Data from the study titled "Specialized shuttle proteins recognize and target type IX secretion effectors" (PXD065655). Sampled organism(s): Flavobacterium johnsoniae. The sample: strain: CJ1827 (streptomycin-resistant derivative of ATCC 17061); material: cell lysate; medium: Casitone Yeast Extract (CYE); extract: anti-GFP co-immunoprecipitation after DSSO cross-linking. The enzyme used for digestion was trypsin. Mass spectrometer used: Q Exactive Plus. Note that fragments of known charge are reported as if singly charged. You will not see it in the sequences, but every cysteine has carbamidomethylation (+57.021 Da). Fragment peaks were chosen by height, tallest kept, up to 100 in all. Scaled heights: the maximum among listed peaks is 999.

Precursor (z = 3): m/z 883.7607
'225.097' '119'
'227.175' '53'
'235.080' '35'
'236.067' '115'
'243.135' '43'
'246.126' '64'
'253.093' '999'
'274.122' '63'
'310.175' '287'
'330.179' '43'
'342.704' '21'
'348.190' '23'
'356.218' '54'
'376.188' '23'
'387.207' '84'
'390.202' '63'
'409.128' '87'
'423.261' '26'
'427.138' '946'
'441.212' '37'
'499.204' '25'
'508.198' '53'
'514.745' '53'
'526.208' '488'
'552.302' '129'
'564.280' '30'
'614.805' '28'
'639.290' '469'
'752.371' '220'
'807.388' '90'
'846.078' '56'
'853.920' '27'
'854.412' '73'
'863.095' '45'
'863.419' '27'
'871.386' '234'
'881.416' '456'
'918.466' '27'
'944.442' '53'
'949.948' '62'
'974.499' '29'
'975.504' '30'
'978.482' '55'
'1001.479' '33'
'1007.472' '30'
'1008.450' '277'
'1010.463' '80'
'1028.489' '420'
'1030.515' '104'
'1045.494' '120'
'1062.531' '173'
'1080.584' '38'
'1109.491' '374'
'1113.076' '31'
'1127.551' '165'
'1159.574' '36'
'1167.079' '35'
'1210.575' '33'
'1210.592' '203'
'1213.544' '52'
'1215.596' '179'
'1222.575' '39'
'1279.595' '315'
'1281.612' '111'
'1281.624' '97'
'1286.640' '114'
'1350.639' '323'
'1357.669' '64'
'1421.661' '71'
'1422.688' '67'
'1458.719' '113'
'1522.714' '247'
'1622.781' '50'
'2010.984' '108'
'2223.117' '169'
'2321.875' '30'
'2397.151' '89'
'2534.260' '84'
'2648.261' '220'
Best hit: unidentified